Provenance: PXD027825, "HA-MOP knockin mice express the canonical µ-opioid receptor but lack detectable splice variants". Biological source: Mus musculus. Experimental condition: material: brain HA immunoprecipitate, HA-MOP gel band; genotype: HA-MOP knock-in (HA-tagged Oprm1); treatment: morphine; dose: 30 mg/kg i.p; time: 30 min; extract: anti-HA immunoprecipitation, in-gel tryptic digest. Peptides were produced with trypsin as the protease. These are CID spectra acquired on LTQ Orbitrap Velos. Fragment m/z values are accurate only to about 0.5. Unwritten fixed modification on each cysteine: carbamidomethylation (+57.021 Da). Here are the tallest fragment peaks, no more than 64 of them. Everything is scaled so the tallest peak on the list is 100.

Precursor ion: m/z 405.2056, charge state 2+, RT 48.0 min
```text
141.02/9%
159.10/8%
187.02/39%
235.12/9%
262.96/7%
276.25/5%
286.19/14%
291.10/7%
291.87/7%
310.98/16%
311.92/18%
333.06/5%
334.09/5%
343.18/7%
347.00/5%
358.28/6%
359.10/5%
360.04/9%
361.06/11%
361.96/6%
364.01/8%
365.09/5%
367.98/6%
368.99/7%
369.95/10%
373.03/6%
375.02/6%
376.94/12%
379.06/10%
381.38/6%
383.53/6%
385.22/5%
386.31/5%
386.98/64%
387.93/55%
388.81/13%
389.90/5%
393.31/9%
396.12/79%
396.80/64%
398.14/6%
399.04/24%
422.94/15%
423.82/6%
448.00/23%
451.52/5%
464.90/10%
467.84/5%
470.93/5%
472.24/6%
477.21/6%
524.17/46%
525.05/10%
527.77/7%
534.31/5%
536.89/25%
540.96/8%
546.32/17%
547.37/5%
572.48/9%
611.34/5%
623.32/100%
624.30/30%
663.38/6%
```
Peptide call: GEVTFEK
Conf.: 0.98
Mods: none; Chemical formula: C36H56N8O13; Precursor mass error: -0.0 ppm; Intensity explained: 46%; Backbone bonds with an ion: 6 of 6; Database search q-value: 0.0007; Organism: Mus musculus; Neutral mass: 808.397 Da
Fragment matches: a2 (159.10), b2 (187.02), y2 (276.25), b3 (286.19), y6^2+ (376.94), b4 (386.98), prec-H2O^2+ (396.12), y3 (422.94), y3 isotope (423.82), y4 (524.17), y4 isotope (525.05), b5 (534.31), y5 (623.32), y5 isotope (624.30), b6 (663.38)